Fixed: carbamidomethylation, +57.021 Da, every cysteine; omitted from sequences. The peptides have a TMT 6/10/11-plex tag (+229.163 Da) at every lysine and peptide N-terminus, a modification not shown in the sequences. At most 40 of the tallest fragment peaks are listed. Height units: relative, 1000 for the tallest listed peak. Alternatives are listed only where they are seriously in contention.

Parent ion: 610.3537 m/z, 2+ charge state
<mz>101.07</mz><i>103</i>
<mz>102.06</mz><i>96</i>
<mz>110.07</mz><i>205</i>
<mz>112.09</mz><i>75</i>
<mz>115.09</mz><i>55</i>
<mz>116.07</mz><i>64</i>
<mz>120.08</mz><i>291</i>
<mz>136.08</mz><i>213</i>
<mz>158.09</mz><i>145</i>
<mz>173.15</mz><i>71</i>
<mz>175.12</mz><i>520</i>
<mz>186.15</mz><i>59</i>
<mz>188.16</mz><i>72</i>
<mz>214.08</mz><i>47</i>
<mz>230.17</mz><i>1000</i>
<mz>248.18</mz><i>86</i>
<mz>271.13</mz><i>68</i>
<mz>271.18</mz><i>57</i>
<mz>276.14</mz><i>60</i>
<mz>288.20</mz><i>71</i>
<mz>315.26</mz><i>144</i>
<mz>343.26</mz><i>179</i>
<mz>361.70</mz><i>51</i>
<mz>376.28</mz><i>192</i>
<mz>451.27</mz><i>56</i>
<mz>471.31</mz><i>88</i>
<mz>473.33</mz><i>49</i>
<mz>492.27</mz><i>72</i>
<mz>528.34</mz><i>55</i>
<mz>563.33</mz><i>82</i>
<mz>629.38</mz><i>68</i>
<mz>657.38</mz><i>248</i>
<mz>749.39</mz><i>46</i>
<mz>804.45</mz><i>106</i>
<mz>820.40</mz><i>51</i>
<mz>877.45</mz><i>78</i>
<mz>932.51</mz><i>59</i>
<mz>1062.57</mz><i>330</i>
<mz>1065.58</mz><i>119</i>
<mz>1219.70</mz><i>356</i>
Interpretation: LQGEFQLR
Certainty: high, 99%
Modified residues: only the fixed ones; Elemental formula: C52[13C]4H91N14[15N]O15; Error: +0.4 ppm; Protein: Cytoplasmic dynein 1 heavy chain 1 (DYNC1H1, Q14204); Measured neutral mass: 1218.693 Da; Residues the ladder does not order: none
Annotation: 175.12 -> y(1), 288.20 -> y(2), 563.33 -> y(4), 749.39 -> y(6), 877.45 -> y(7), 343.26 -> b(1), 471.31 -> b(2), 528.34 -> b(3), 657.38 -> b(4), 804.45 -> b(5), 932.51 -> b(6), 158.09 -> y(1)-NH3, 271.18 -> y(2)-NH3, 315.26 -> a(1), 629.38 -> a(4), 1219.70 -> precursor, 101.07 -> imm(Q), 102.06 -> imm(E), 112.09 -> imm(R-NH3), 120.08 -> imm(F), 230.17 -> intact tag

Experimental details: Sample: Homo sapiens. Experimental condition: strain: iPSC line with NKX2-1 GFP and SFTPC tdTomato reporters; material: iPSC-derived alveolar epithelial type 2 cells; genotype: doxycycline-inducible KRAS G12D in AAVS1; extract: whole proteome; tmt mix: doxycycline vs vehicle. For digestion, trypsin was used. The spectra were recorded on Q Exactive HF-X. Peaks come from MaxQuant's processed lists, in which most multiply charged fragments are given as 1+.